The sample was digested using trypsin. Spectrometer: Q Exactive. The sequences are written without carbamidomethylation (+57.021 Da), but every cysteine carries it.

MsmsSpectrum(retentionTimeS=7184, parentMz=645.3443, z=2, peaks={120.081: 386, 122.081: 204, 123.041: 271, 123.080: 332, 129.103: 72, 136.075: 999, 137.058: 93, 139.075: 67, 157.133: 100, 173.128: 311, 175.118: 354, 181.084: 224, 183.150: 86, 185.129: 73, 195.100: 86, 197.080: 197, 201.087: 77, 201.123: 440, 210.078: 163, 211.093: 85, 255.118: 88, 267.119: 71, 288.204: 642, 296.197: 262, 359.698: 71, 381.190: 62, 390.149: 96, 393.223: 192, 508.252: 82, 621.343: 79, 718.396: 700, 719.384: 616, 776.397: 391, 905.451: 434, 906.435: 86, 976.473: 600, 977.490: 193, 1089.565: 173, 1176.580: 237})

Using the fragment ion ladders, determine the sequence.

The neutral mass of the precursor (m/z 645.3443, 2+) is 1288.674 Da.

The y series is read from the C-terminus and starts from water plus a proton (19.018):
y1 175.118: +156.100 = R
y2 288.204: +113.086 = L/I
y? 776.397: +488.193 = an unresolved gap
y? 905.451: +129.054 = E
y? 976.473: +71.022 = A
y? 1089.565: +113.092 = L/I
y? 1176.580: +87.015 = S
The gap from the last y ion to the whole peptide (MH+) is 113.10, which corresponds to L/I

These steps get as far as LSLAE<488.193>LR, leaving the gaps open. Read L as L or I.

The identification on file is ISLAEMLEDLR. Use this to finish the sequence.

The gap of 488.193 is MLED, calculated 488.194.
The whole peptide comes to 1288.670 Da, against 1288.674 measured.

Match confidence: firm
Assignments:
- 173.128: a2
- 175.118: y1
- 201.123: b2
- 288.204: y2
- 296.197: b3-H2O
- 776.397: y6
- 905.451: y7
- 976.473: y8
- 1089.565: y9
- 1176.580: y10